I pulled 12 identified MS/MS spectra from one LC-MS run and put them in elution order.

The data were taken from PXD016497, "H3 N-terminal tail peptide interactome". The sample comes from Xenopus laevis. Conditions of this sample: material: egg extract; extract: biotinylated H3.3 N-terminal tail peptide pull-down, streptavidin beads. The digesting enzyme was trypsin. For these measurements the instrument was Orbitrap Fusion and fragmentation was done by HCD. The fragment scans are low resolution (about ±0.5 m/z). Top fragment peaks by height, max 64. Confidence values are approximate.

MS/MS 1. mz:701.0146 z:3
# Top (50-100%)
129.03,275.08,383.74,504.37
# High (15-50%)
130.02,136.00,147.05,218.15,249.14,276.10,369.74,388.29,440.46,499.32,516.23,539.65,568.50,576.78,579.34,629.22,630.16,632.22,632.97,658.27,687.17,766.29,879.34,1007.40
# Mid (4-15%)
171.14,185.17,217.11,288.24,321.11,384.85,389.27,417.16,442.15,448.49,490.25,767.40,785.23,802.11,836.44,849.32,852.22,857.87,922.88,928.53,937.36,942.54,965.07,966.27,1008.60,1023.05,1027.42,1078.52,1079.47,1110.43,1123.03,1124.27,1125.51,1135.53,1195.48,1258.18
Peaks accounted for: 218.15: y3²⁺ +MER, 766.29: y6 +SFP, 383.74: y6²⁺, 879.34: y7 +L, 504.37: y8²⁺ +K, 1135.53: y9 +Q, 568.50: y9²⁺, 629.22: y15³⁺, 217.11: b2 +SE, 785.23: b13²⁺, 417.16: y3-H2O, 1007.40: y8 or y16²⁺, 136.00: imm. Y, 767.40: y6 iso1
Suggested sequence: SEDYKEITQKLSFPMER, probability 0.90

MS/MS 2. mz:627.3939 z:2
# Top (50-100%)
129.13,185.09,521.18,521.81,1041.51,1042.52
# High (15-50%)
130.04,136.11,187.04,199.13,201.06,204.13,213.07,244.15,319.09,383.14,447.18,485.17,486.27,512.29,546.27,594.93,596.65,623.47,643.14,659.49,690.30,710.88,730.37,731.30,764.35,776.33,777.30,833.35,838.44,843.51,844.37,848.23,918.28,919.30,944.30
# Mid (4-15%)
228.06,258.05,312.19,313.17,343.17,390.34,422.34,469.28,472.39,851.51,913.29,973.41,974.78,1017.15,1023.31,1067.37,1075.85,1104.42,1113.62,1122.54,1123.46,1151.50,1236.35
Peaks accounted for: 204.13: y2 +GK, 319.09: y3 +D, 447.18: y4 +K, 546.27: y5 +V, 659.49: y6 +L, 730.37: y7 +A, 843.51: y8 +L, 422.34: y8²⁺, 1041.51: y10 +PT, 521.81: y10²⁺, 213.07: b2 +VI, 129.13: y1-H2O, 187.04: y2-NH3, 512.29: y10-H2O²⁺, 690.30: b7-H2O, 185.09: a2, 383.14: a4, 731.30: y7 iso1, 844.37: y8 iso1, 1042.52: y10 iso1
Suggested sequence: VIPTLALVKDGK, probability 0.99

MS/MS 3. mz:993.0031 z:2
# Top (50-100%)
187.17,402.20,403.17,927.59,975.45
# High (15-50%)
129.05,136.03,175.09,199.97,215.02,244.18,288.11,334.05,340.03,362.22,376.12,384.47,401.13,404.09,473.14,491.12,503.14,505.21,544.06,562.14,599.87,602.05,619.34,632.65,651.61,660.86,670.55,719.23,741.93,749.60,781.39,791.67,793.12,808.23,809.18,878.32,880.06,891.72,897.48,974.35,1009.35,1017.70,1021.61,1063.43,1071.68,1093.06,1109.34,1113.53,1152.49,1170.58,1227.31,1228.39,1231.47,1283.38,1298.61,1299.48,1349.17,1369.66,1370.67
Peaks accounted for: 362.22: y3 +SKK, 808.23: y7, 1298.61: y11, 1369.66: y12 +A, 749.60: y13²⁺ +Q, 793.12: y14²⁺ +S, 215.02: b2 +TI, 401.13: b4 +AD, 129.05: y1-H2O, 1231.47: b12-NH3, 187.17: a2, 136.03: imm. Y, 1299.48: y11 iso1, 1370.67: y12 iso1
Suggested sequence: TIADSQAAYQQAFDISKK, probability 0.90

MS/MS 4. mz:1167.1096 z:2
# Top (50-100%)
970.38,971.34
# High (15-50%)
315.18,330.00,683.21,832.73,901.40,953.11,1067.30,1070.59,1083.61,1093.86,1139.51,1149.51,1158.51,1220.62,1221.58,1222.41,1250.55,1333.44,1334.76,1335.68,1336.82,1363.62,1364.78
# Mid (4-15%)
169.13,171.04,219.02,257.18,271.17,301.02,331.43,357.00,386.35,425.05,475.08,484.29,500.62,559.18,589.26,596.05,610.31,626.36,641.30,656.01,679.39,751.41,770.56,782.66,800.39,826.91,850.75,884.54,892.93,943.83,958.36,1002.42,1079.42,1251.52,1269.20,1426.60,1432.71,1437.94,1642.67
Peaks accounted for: 315.18: y3 +PAK, 970.38: y11, 1083.61: y12 +L, 1220.62: y13 +H, 1432.71: y15 +VI, 1002.42: y21²⁺, 330.00: b3 +AEE, 901.40: b9, 1250.55: b12 +VIH, 1363.62: b13 +L, 641.30: y7-NH3, 425.05: b4-H2O, 1158.51: prec-H2O²⁺, 971.34: y11 iso1, 1221.58: y13 iso1, 1251.52: b12 iso1, 1364.78: b13 iso1
Suggested sequence: AEEISTAQAVIHLPGSASANAPAK, probability 0.90

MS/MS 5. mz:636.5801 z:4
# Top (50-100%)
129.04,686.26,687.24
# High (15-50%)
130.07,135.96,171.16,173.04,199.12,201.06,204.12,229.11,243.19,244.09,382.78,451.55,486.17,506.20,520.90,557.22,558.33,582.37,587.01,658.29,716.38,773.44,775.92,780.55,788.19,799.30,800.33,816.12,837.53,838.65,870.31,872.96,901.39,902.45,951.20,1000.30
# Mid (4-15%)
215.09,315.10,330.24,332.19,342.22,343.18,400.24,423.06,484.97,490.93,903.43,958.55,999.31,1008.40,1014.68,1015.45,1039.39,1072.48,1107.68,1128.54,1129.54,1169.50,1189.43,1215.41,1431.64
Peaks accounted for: 244.09: y2 +PK, 201.06: y3²⁺ +R, 229.11: y4²⁺ +G, 558.33: y5 +T, 330.24: y6²⁺ +T, 788.19: y7 +E, 901.39: y8 +I, 1128.54: y10 +NI, 1431.64: y13 +DTS, 716.38: y13²⁺, 837.53: y15²⁺ +EL, 872.96: y16²⁺ +A, 582.37: y16³⁺, 1129.54: y21²⁺, 486.17: b4, 557.22: b5 +A, 686.26: b6 +E, 799.30: b7 +L, 870.31: b8 +A, 999.31: b9 +E, 1072.48: b20²⁺, 129.04: a1 or y1-H2O, 400.24: y3 or b7²⁺, 687.24: b6 iso1, 800.33: b7 iso1
Suggested sequence: REEAAELAELDTSNIIETTGRPK, probability 0.99

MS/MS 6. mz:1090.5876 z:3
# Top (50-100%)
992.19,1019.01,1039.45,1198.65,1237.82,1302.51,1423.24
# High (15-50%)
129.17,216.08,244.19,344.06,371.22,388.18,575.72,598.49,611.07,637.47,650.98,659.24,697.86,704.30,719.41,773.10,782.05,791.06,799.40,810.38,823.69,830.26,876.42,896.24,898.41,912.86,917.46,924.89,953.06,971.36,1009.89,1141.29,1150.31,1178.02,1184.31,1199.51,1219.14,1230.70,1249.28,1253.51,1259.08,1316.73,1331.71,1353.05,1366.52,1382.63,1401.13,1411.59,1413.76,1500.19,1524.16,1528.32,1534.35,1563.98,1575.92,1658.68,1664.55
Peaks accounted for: 244.19: y2 +PK, 659.24: y6, 1198.65: y11, 1413.76: y13 +SK, 1237.82: y23²⁺, 1302.51: y24²⁺ +E, 1366.52: y25²⁺ +Q, 1423.24: y26²⁺ +I, 1019.01: y28³⁺ +PI, 216.08: b2 +SK, 1009.89: b28³⁺, 129.17: y1-H2O, 799.40: b22³⁺ or b15-H2O²⁺, 1199.51: y11 iso1
Suggested sequence: SKPIIQELDTSSSQTLQSKPLISEIQSSPK, probability 0.90

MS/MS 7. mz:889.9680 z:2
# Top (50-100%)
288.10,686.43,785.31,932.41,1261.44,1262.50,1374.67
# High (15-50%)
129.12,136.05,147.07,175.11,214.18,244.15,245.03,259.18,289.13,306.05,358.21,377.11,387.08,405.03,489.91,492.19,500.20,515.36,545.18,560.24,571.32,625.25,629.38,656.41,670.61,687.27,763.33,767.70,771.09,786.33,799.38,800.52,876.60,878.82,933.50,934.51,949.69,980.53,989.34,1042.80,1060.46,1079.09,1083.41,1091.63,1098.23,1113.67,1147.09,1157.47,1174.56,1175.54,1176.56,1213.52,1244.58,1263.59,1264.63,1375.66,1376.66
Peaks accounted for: 288.10: y2 +IR, 515.36: y4 +QV, 629.38: y5 +N, 686.43: y6 +G, 785.31: y7 +V, 932.41: y8 +F, 1060.46: y9 +Q, 1174.56: y10 +N, 1261.44: y11 +S, 1374.67: y12 +L, 306.05: b3 +SSM, 405.03: b4 +V, 1157.47: y10-NH3, 1244.58: y11-NH3, 500.20: b5-H2O, 147.07: a2, 377.11: a4, 175.11: y1 or b2, 387.08: y3 or b4-H2O, 687.27: y6 iso1, 786.33: y7 iso1, 933.50: y8 iso1, 1262.50: y11 iso1, 1375.66: y12 iso1
Suggested sequence: SSMVLSNQFVGNQVIR, probability 0.99

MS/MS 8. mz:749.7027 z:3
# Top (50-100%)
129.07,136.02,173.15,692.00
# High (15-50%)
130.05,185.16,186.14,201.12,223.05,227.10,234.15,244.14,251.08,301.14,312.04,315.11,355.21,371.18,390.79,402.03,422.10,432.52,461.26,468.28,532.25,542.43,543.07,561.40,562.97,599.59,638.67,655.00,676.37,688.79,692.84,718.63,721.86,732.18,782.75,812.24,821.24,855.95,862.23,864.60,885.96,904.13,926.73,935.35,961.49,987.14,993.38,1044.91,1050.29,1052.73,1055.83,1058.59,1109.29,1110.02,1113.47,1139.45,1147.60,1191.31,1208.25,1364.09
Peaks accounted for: 234.15: y2 +SK, 561.40: y5 +VLD, 676.37: y6 +D, 862.23: y7 +W, 821.24: y14²⁺, 201.12: b2 +LS, 864.60: b7, 935.35: b8 +A, 129.07: y1-H2O, 173.15: a2, 136.02: imm. Y
Suggested sequence: LSDQYEQASIHLWDVLDSK, probability 0.90

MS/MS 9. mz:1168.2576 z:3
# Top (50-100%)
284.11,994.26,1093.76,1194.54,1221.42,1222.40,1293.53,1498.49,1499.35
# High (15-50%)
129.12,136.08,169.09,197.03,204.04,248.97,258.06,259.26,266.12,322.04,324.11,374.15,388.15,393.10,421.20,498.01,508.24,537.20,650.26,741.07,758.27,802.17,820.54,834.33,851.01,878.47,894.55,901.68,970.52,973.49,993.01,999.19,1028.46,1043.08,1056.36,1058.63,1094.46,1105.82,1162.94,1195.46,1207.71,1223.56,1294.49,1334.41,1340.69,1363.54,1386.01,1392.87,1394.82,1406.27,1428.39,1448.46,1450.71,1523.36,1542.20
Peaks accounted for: 204.04: y2 +GK, 374.15: y4 +GI, 537.20: y5 +Y, 650.26: y6 +L, 994.26: y9 +QTD, 498.01: y9²⁺, 1194.54: y11 +TV, 1293.53: y12 +V, 1392.87: y13 +V, 1386.01: y25²⁺, 1498.49: y27²⁺ +PQ, 999.19: y27³⁺, 1542.20: y28²⁺ +S, 1028.46: y28³⁺, 322.04: b3 +(pyro)-QLP, 421.20: b4 +V, 508.24: b5 +S, 1056.36: b19²⁺, 1105.82: b20²⁺ +V, 129.12: y1-H2O, 197.03: a2, 1093.76: y30³⁺ or y10, 136.08: imm. Y, 1195.46: y11 iso1, 1294.49: y12 iso1
Suggested sequence: (pyro)-QLPVSPQNTVSVRCDEDKMVVTVQTDLYGIGK, probability 0.90

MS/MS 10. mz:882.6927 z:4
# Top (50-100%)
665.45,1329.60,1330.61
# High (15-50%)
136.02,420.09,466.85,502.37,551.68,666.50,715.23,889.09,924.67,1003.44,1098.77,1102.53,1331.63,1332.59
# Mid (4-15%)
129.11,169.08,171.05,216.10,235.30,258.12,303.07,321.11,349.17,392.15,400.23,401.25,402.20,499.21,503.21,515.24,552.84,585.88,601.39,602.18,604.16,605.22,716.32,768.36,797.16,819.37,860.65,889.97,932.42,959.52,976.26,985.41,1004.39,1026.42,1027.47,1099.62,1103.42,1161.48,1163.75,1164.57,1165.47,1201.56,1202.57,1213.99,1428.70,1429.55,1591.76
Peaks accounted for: 303.07: y2 +RK, 515.24: y4 +IV, 258.12: y4²⁺, 959.52: y8, 1161.48: y10 +MA, 1329.60: y12 +PA, 665.45: y12²⁺, 1428.70: y13 +V, 1591.76: y14 +Y, 889.09: y17²⁺ +GGA, 924.67: y18²⁺ +A, 1026.42: y20²⁺ +CT, 1098.77: y22²⁺ +GS, 1213.99: y24²⁺ +VM, 604.16: b6, 819.37: b8 +SQ, 932.42: b9 +I, 466.85: b9²⁺, 1003.44: b10 +A, 502.37: b10²⁺, 1102.53: b11 +V, 551.68: b11²⁺, 1201.56: b12 +V, 601.39: b12²⁺, 129.11: y1-H2O, 985.41: b10-H2O, 136.02: imm. Y, 1004.39: b10 iso1, 1103.42: b11 iso1, 1330.61: y12 iso1, 1429.55: y13 iso1
Suggested sequence: MSSQGISQIAVVMGSCTAGGAYVPAMADESIIVRK, probability 0.99

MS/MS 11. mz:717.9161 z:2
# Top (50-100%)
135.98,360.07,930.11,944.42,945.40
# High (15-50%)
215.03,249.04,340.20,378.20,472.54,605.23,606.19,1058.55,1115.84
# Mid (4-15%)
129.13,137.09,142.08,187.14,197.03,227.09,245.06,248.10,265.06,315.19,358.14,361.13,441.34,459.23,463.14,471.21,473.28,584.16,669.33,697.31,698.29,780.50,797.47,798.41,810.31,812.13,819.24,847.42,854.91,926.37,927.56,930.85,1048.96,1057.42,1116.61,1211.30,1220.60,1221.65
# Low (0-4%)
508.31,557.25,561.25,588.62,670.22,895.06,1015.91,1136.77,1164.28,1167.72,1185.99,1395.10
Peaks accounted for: 248.10: y2 +TK, 361.13: y3 +L, 508.31: y4 +F, 605.23: y5 +P, 847.42: y7 +EL, 944.42: y8 +P, 472.54: y8²⁺, 1220.60: y10 +YL, 215.03: b2 +LT, 378.20: b3 +Y, 129.13: y1-H2O, 926.37: y8-H2O, 197.03: b2-H2O, 187.14: a2, 463.14: a4, 360.07: b3-H2O or y6²⁺, 1057.42: y9 or b9-NH3, 135.98: imm. Y, 606.19: y5 iso1, 945.40: y8 iso1, 1221.65: y10 iso1
Suggested sequence: LTYLPELPFLTK, probability 0.99

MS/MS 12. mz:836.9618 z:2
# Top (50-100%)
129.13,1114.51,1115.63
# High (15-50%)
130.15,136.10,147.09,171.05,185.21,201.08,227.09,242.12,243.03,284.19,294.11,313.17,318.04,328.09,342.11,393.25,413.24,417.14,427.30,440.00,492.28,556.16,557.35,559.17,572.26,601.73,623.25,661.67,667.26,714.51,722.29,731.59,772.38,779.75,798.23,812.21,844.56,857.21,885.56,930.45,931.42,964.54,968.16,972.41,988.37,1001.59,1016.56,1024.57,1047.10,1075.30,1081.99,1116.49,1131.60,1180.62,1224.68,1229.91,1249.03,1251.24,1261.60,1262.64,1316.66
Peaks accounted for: 147.09: y1 +K, 1114.51: y10, 1261.60: y11 +F, 171.05: b2 +VA, 284.19: b3 +L, 559.17: b5 +QF, 129.13: y1-H2O, 1115.63: y10 iso1, 1262.64: y11 iso1
Suggested sequence: VALQFPDDLLLDSVK, probability 0.90